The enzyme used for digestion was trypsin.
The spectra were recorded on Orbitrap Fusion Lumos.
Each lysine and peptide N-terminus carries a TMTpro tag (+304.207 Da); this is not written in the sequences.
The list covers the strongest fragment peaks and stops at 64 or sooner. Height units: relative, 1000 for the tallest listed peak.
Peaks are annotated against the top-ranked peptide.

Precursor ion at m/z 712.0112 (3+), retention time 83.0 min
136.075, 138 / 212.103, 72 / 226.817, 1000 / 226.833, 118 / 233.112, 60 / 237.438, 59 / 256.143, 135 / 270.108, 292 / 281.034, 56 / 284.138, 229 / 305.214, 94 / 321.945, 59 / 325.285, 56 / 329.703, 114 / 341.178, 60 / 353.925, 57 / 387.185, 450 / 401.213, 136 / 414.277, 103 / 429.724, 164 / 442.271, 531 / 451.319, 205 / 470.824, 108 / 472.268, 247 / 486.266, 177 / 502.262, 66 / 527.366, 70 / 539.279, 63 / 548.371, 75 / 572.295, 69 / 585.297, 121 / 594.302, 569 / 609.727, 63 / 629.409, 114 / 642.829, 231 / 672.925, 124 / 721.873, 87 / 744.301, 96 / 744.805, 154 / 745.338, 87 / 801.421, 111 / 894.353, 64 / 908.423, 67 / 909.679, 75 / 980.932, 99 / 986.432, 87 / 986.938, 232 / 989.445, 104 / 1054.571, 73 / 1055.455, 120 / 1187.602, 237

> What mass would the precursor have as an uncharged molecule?
By the relation M = (m/z − 1.00728) × 3, M is 2133.012 Da.

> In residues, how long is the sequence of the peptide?
Length: 16 residues.

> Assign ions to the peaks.
immonium Y 136.075 | y2 233.112 | internal PGD 270.108 | cleaved tag 305.214 | y4 387.185 | b4^2 401.213 | a1 414.277 | b5^2 429.724 | b1 442.271 | b6^2 486.266 | b8-H2O^2 585.297 | b8^2 594.302 | b9^2 642.829 | b4 801.421 | b8 1187.602

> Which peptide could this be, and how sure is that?
* HPFDGITDPWYNPGDV | 99%

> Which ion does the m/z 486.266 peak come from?
For m/z 486.266, the assignment is b6^2: the first 6 residues (HPFDGI), charge 2+.